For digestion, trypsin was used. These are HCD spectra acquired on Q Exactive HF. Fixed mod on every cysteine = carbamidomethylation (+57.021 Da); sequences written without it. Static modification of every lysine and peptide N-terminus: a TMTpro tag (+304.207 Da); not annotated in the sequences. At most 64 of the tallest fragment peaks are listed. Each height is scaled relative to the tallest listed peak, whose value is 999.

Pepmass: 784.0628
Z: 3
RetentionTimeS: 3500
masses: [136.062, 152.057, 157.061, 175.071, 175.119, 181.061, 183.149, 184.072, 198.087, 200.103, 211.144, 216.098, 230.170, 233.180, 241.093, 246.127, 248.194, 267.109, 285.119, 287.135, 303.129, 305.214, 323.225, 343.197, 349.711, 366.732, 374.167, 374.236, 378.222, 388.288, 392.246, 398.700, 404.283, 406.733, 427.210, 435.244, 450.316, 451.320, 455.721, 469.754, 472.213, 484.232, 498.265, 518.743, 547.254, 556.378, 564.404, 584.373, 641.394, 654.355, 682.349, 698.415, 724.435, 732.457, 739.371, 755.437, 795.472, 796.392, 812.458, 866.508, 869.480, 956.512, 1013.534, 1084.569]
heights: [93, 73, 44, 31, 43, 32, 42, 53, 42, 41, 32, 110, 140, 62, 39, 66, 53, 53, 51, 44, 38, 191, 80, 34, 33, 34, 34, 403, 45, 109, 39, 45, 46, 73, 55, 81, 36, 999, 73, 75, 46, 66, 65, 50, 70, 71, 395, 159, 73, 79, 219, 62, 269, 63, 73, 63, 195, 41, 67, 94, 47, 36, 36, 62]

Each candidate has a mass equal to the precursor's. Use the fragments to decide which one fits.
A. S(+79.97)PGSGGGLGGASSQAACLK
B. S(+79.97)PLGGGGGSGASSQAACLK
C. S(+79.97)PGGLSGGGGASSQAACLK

It is B, S(+79.97)PLGGGGGSGASSQAACLK.

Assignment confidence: confident
Marked peaks: {"157.061": "internal-SS-H2O", "175.071": "internal-SS", "183.149": "internal-PL-CO", "198.087": "internal-SQ-H2O", "200.103": "internal-QA", "211.144": "internal-PL", "216.098": "internal-SQ", "285.119": "internal-SSQ-H2O", "287.135": "internal-SQA", "303.129": "internal-SSQ", "305.214": "tag ion", "374.167": "internal-ASSQ", "451.320": "y1", "472.213": "b1", "564.404": "y2", "584.373": "b3-H3PO4", "641.394": "b4-H3PO4", "654.355": "a3", "682.349": "b3", "698.415": "b5-H3PO4", "724.435": "y3", "739.371": "b4", "755.437": "b6-H3PO4", "795.472": "y4", "796.392": "b5", "812.458": "b7-H3PO4", "866.508": "y5", "869.480": "b8-H3PO4", "956.512": "b9-H3PO4", "1013.534": "b10-H3PO4", "1084.569": "b11-H3PO4"}